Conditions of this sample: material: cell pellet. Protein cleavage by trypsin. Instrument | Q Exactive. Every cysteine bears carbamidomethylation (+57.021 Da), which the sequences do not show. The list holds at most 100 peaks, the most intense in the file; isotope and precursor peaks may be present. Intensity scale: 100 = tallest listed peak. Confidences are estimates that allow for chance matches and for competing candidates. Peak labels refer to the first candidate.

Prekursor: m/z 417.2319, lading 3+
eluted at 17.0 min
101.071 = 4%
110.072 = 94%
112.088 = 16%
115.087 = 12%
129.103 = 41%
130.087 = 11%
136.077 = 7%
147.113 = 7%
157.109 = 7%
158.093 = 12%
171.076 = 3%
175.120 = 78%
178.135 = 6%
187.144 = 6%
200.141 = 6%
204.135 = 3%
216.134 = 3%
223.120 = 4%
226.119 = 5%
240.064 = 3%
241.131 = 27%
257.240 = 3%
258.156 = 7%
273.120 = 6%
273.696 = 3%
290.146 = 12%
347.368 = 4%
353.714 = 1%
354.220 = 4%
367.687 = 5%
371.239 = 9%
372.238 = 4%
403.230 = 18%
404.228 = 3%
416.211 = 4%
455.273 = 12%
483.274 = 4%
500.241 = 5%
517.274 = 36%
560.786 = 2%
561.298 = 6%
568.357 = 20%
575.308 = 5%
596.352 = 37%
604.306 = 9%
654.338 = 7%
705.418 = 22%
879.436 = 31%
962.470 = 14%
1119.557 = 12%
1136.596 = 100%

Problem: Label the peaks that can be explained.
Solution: 175.120 [y1 +R] | 290.146 [y2 +D] | 403.230 [y3 +L] | 517.274 [y4 +N] | 654.338 [y5 +H] | 879.436 [y7 +PQ] | 1136.596 [y9 +TR] | 371.239 [b3 +ITR] | 596.352 [b5 +PQ] | 157.109 [y1-H2O] | 158.093 [y1-NH3] | 273.120 [y2-NH3] | 500.241 [y4-NH3] | 1119.557 [y9-NH3] | 354.220 [b3-NH3] | 187.144 [a2] | 568.357 [a5] | 226.119 [internal PQ] | 258.156 [internal TR] | 101.071 [Q immonium] | 110.072 [H immonium] | 112.088 [R-NH3 immonium]

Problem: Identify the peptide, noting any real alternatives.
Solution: ITRPQHNLDR (99%)